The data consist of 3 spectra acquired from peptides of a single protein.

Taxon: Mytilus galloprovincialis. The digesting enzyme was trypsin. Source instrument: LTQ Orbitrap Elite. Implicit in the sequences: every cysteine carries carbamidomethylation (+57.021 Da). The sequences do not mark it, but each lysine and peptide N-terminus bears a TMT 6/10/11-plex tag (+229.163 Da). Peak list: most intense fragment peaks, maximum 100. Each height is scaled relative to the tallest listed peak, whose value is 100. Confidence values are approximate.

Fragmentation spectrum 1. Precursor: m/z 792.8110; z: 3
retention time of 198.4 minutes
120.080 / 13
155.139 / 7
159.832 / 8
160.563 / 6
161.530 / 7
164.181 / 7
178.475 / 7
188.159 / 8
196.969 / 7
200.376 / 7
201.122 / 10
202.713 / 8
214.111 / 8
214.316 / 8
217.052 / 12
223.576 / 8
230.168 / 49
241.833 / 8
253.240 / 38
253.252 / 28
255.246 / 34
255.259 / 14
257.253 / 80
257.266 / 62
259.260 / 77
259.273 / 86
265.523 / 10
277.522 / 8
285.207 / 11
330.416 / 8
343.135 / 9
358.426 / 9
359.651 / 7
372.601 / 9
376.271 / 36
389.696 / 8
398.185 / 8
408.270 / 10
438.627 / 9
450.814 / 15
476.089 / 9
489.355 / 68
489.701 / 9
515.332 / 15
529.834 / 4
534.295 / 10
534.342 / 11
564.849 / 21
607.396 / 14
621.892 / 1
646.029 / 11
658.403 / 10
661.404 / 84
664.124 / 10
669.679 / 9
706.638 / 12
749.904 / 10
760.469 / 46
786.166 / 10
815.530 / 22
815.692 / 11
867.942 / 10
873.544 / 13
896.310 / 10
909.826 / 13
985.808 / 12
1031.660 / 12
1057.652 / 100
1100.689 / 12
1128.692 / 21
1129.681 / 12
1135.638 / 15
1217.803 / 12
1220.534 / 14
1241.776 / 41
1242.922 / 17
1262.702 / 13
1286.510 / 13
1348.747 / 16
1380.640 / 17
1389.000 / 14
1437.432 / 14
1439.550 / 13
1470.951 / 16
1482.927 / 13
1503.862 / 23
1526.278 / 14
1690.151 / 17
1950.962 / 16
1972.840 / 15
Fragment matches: 120.080 [imm. F], 230.168 [cleaved tag], 376.271 [y1], 408.270 [b3 2+], 489.355 [y2], 564.849 [b6 2+], 661.404 [y4], 760.469 [y5], 815.530 [b3], 873.544 [y6], 1057.652 [b5], 1128.692 [b6], 1135.638 [y8], 1241.776 [b7], 1503.862 [b9]
What it could be:
1. KVELEALFDIVGDIK	high

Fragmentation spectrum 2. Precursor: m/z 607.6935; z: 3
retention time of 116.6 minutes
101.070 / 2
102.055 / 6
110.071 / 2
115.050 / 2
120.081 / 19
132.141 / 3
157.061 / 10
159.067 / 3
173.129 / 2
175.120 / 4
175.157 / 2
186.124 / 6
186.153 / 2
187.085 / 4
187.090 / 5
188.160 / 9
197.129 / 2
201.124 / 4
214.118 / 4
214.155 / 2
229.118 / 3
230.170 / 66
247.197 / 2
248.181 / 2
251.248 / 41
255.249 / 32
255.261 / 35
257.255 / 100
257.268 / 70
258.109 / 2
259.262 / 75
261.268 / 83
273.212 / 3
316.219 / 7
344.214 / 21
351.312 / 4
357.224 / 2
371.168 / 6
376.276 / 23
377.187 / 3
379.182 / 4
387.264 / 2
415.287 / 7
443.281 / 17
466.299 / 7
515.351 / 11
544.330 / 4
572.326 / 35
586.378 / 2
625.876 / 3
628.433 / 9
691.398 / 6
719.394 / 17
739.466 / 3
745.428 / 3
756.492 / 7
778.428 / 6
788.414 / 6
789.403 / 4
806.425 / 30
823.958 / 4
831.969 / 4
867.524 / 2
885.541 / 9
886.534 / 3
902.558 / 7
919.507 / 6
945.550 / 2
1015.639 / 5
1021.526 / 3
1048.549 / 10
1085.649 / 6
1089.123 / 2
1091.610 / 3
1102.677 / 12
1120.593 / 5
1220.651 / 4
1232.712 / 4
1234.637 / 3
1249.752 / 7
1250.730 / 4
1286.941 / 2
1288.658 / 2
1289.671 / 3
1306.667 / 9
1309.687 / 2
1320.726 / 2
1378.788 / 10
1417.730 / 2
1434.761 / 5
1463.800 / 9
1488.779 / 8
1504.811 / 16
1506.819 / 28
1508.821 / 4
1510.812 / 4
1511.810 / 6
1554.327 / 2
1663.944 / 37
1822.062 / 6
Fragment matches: 101.070 [imm. Q], 102.055 [imm. E], 120.081 [imm. F], 230.170 [cleaved tag], 316.219 [a1], 344.214 [b1], 376.276 [y1], 387.264 [y4 2+], 415.287 [a2], 443.281 [b2], 515.351 [y2-NH3], 544.330 [a3], 572.326 [b3], 628.433 [y3-NH3], 691.398 [a4], 719.394 [b4], 756.492 [y4-NH3], 778.428 [a5], 788.414 [b5-H2O], 789.403 [b5-NH3], 806.425 [b5], 885.541 [y5-NH3], 902.558 [y5], 919.507 [b6], 1015.639 [y6], 1048.549 [b7], 1085.649 [y7-NH3], 1102.677 [y7], 1232.712 [y8-NH3], 1249.752 [y8], 1378.788 [y9]
What it could be:
1. NVEFSIEQLRK	high

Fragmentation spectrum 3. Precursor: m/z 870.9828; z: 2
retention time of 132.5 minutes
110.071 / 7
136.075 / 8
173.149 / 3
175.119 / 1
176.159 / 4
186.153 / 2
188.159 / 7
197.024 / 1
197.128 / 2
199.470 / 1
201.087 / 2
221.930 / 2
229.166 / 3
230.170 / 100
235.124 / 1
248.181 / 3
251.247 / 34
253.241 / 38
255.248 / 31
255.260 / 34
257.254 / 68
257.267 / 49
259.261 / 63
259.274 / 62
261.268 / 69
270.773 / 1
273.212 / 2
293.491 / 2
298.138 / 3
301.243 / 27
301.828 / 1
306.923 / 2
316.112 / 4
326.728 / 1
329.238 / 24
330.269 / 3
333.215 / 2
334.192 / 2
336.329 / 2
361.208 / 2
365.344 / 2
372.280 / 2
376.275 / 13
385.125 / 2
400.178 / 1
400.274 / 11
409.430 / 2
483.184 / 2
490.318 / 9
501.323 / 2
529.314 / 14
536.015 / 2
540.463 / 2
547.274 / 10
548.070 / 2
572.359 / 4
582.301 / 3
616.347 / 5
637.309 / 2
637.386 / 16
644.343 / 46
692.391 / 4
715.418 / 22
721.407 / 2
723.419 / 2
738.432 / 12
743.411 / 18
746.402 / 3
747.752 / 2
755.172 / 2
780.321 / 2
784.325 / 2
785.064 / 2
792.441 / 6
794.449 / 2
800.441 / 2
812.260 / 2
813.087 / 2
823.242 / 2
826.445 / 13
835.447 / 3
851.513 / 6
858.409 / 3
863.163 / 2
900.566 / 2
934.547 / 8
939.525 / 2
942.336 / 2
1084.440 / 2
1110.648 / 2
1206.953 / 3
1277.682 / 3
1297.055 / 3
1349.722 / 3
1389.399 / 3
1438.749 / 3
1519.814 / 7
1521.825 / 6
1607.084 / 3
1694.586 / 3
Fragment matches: 230.170 [cleaved tag], 301.243 [a1], 316.112 [int AED], 329.238 [b1], 372.280 [a2], 376.275 [y1], 400.274 [b2], 490.318 [y2], 501.323 [a3], 529.314 [b3], 616.347 [a4], 637.386 [y3], 644.343 [b4], 715.418 [a5], 721.407 [y4-NH3], 738.432 [y4], 743.411 [b5], 826.445 [b6-CH4SO], 851.513 [y5], 934.547 [y6-CH4SO], 1277.682 [y9-CH4SO]
What it could be:
1. VAEDVM[Oxidation]LTFNK	high

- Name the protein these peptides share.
  Uncharacterized protein (MGAL_10B007857, A0A8B6DKJ4).

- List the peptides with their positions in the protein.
  KVELEALFDIVGDIK (35-49), VAEDVMLTFNK (115-125), NVEFSIEQLRK (511-521).

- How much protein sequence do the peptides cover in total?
  The sequence coverage is 37 of 576 residues, equal to 6%.